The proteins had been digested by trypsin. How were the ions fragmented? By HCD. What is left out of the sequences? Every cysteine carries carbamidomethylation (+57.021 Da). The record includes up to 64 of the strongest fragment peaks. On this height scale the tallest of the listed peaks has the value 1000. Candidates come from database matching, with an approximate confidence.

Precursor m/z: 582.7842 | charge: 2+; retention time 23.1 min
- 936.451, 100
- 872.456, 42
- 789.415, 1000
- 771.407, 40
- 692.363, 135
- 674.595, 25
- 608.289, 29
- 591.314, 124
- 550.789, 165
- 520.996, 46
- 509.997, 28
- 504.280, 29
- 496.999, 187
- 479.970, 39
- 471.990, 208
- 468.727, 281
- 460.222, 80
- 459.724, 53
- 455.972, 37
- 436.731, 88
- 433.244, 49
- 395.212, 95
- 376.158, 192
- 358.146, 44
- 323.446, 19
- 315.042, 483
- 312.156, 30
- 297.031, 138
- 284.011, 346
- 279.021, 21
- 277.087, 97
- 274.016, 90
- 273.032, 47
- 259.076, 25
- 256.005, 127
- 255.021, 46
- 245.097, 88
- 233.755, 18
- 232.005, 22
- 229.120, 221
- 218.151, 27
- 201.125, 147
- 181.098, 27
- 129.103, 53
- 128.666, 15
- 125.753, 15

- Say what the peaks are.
  129.103 y(1)-H2O, 201.125 a(2), 218.151 y(2), 229.120 b(2), 245.097 int(M[Oxidation]P), 259.076 int(EM[Oxidation]-H2O), 277.087 int(EM[Oxidation]), 312.156 b(3)-CH4SO, 358.146 b(3)-H2O, 376.158 b(3), 395.212 y(8)++, 433.244 y(4), 436.731 y(9)-CH4SO++, 459.724 y(9)-H2O++, 460.222 y(9)-NH3++, 468.727 y(9)++, 504.280 y(5), 550.789 precursor-CH4SO++, 591.314 y(6), 692.363 y(7), 771.407 y(8)-H2O, 789.415 y(8), 872.456 y(9)-CH4SO, 936.451 y(9)

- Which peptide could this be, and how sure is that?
  VEM[Oxidation]PTSASQAK
Confidence: firm

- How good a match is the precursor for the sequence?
  The error is +4.0 ppm relative to the theoretical m/z of 582.7819.

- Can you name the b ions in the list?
  b2 and b3.

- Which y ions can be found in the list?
  y2, y4, y5, y6, y7, y8 and y9.